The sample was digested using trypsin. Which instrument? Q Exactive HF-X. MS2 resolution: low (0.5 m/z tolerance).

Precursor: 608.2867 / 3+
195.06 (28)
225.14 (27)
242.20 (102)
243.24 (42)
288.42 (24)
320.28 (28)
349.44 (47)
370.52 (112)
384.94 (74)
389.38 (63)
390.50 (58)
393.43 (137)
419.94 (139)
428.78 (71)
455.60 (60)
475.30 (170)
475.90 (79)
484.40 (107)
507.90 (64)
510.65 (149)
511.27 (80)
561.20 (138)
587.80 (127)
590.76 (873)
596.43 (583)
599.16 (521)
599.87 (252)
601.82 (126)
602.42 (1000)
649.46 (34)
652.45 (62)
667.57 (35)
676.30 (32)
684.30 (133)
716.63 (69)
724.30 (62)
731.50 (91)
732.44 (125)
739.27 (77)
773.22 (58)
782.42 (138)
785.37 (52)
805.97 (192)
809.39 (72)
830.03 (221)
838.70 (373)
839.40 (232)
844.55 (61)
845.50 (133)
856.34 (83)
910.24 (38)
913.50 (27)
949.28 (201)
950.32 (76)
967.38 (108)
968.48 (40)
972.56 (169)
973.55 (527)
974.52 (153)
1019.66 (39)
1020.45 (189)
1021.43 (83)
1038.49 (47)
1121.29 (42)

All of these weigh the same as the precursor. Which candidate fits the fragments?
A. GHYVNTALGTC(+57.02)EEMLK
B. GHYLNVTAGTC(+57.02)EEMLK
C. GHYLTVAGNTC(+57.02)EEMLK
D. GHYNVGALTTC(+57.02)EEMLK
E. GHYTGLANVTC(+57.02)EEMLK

It is B, GHYLNVTAGTC(+57.02)EEMLK.

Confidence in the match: confident
Annotation:
195.06 b2
242.20 y2-H2O
393.43 b7++
419.94 b8-H2O++
428.78 b8++
475.30 y8-H2O++
484.40 y8++
507.90 b10++
587.80 b11++
602.42 precursor-H2O+++
649.46 y5
652.45 b12++
684.30 b6
782.42 b14++
785.37 b7
805.97 y14-H2O++
809.39 y6
830.03 b15-H2O++
838.70 b15++
856.34 b8
910.24 y7
913.50 b9
967.38 y8
968.48 y8 isotope
1020.45 y9-H2O
1021.43 y9-H2O isotope
1038.49 y9